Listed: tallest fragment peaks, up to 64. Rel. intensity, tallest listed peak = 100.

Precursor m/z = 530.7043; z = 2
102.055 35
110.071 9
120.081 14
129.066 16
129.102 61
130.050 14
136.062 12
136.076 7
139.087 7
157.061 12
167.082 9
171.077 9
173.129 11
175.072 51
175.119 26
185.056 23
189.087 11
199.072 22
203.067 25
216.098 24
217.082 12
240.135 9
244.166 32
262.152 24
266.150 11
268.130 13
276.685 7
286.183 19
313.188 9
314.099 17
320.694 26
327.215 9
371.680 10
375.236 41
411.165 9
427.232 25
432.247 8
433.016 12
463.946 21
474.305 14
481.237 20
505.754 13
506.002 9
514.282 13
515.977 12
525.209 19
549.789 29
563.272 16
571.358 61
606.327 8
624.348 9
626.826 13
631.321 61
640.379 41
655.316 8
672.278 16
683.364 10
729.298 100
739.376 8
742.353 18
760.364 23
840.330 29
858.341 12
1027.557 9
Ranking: {"DSEGFNS[+79.9663]PK": 0.99}
Mods: phosphorylation on S7; Formula: C41H62N11O20P; Monoisotopic mass: 1059.3910 Da; Intensity explained: 44%; Bond coverage: 6 of 8; Observed mass: 1059.394 Da; Stretches of unproven order: D1-S2, P8-K9
Peak labels: 102.055 (immonium E), 120.081 (immonium F), 129.102 (y1-18), 175.072 (a2), 185.056 (b2-18), 203.067 (b2), 244.166 (y2), 313.188 (y3-98), 314.099 (b3-18), 411.165 (y3), 427.232 (y4-98), 525.209 (y4), 631.321 (y6-98), 672.278 (y5), 729.298 (y6), 760.364 (y7-98), 840.330 (y7-18), 858.341 (y7)

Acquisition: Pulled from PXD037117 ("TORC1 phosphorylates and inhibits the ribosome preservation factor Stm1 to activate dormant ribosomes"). The study's record names Saccharomyces cerevisiae and Homo sapiens. The sample: extract: phosphopeptides (Fe(III)-IMAC enrichment). Acquired on Orbitrap Fusion Lumos.